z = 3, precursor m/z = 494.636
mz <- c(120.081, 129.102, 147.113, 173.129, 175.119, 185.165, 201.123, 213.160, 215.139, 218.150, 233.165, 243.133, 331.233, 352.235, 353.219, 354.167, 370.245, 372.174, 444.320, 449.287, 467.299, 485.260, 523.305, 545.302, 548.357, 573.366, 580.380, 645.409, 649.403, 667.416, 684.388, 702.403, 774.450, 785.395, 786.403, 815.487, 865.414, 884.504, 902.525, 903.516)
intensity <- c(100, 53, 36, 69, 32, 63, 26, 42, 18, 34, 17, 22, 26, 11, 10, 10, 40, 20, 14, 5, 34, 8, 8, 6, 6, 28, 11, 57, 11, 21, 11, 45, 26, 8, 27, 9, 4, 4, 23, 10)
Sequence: KIQPLSLEELLAK [99%]
Molecular formula: C68H120N16O20
Calculated mass: 1480.8865 Da
Matched intensity: 49%
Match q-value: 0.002
Species: Mus musculus
Measured neutral mass: 1480.886 Da
Assignments: 129.102: y1-H2O, 147.113: y1, 201.123: y2-NH3, 218.150: y2, 331.233: y3, 352.235: b3-H2O, 353.219: b3-NH3, 354.167: int(LEE-H2O), 370.245: b3, 372.174: int(LEE), 444.320: y4, 449.287: b4-H2O, 467.299: b4, 485.260: int(LEEL), 573.366: y5, 580.380: b5, 649.403: b6-H2O, 667.416: b6, 684.388: y6-H2O, 702.403: y6, 815.487: y7, 884.504: y8-H2O, 902.525: y8

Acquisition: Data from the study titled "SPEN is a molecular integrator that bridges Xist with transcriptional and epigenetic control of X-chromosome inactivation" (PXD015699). The sample was prepared from Mus musculus. Sample conditions: material: nuclear extract; extract: GFP-trap immunoprecipitate. For digestion, trypsin was used. MS/MS on Q Exactive HF-X, fragmentation by HCD.